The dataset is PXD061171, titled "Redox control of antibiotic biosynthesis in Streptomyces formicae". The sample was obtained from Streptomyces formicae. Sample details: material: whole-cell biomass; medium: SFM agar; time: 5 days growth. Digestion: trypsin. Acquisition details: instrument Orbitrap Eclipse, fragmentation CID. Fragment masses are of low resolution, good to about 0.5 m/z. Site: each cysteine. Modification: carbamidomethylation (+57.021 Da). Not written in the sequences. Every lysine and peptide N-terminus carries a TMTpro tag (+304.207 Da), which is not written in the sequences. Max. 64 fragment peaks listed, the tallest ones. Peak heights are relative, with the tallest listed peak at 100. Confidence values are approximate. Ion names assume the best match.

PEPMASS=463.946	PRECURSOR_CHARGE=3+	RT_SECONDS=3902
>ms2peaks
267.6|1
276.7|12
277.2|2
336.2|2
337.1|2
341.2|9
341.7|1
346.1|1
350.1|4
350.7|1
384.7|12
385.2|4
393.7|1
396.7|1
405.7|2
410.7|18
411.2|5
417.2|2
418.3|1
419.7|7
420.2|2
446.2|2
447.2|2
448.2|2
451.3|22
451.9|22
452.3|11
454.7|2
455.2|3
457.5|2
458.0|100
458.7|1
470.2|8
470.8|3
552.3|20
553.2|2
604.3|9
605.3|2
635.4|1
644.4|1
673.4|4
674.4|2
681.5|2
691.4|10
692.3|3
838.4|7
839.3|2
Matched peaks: 451.3 y1+ +K, 552.3 y2+ +T, 276.7 y2++, 604.3 b3+ +IGE, 691.4 b4+ +S, 838.4 b5+ +F, 419.7 b5++, 470.2 b6++ +T, 384.7 y4-H2O++, 673.4 b4-H2O+, 410.7 b5-H2O++, 458.0 precursor-H2O+++, 553.2 y2+ M+1, 605.3 b3+ M+1, 674.4 b4-H2O+ M+1, 692.3 b4+ M+1, 839.3 b5+ M+1
Leading candidate: IGESFTK
Probability correct: 99%
PTMs: only the fixed ones; Formula: C51[13C]14H106N10[15N]4O18; Monoisotopic mass: 1388.8161 Da; Share of listed intensity explained: 71%; Cleavages seen: 4 of 6; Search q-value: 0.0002